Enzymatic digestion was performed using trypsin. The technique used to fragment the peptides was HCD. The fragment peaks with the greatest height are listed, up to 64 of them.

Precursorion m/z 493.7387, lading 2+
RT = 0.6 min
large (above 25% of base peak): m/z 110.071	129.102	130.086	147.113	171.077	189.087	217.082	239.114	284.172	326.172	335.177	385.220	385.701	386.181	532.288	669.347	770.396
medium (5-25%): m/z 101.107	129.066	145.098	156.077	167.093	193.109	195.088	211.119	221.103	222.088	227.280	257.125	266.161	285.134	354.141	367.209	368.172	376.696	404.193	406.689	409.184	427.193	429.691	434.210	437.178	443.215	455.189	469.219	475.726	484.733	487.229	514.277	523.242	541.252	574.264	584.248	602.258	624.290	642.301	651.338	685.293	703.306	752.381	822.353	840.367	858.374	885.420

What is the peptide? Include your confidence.
TDTHFTHK, 99%

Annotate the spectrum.
y1+	147.113
y2+	284.172
y3+	385.220
y4+	532.288
y5+	669.347
y5++	335.177
y6+	770.396
y6++	385.701
y7+	885.420
y7++	443.215
b2+	217.082
b4+	455.189
b5+	602.258
b6+	703.306
b7+	840.367
y1-H2O+	129.102
y1-NH3+	130.086
y2-H2O+	266.161
y3-H2O+	367.209
y4-H2O+	514.277
y5-H2O+	651.338
y5-H2O++	326.172
y6-H2O+	752.381
y6-H2O++	376.696
y7-H2O++	434.210
b4-H2O+	437.178
b5-H2O+	584.248
b6-H2O+	685.293
b7-H2O+	822.353
a2+	189.087
a4+	427.193
a5+	574.264
precursor-H2O++	484.733
TH-CO internal	211.119
TH-H2O internal	221.103
TH internal	239.114
HF internal	285.134
DTH internal	354.141
THF-H2O internal	368.172
THF internal	386.181
THFT internal	487.229
HFTH internal	523.242
immonium K	101.107
immonium H	110.071